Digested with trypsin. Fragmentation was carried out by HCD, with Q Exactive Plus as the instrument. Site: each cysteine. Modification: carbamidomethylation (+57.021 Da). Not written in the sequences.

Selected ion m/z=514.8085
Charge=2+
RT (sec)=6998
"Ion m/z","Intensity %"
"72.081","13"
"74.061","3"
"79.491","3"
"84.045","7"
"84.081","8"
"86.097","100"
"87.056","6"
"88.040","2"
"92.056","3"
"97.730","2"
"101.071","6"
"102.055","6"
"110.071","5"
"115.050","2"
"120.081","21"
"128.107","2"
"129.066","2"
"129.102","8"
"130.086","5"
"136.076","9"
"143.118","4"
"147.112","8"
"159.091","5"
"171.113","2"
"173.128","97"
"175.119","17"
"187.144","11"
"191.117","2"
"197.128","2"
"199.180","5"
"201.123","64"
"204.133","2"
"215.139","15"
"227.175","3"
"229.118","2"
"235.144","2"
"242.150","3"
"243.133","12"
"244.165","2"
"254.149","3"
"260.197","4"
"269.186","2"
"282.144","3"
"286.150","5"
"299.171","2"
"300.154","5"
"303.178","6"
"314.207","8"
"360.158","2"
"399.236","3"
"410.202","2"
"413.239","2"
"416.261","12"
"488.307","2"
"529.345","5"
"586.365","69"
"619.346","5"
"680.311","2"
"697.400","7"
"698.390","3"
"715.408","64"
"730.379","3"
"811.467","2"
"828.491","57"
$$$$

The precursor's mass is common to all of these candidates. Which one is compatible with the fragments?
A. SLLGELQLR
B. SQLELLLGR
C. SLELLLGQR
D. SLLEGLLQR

Which one? D, SLLEGLLQR. The b and y ions that match come to 7 for A, 1 for B, 5 for C and 9 for D.

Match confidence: 99%
Fragment annotation:
  84.045 Imm-E-H2O
  86.097 Imm-L/I
  101.071 Imm-Q
  102.055 Imm-E
  143.118 GL-CO internal
  171.113 GL internal
  173.128 a2
  175.119 y1
  199.180 LL-CO internal
  201.123 b2
  215.139 LE-CO internal
  227.175 LL internal
  242.150 LQ internal
  243.133 LE internal
  282.144 LEG-H2O internal
  286.150 y2-NH3
  300.154 LEG internal
  303.178 y2
  314.207 b3
  399.236 y3-NH3
  413.239 LLEG internal
  416.261 y3
  529.345 y4
  586.365 y5
  697.400 y6-H2O
  715.408 y6
  811.467 y7-NH3
  828.491 y7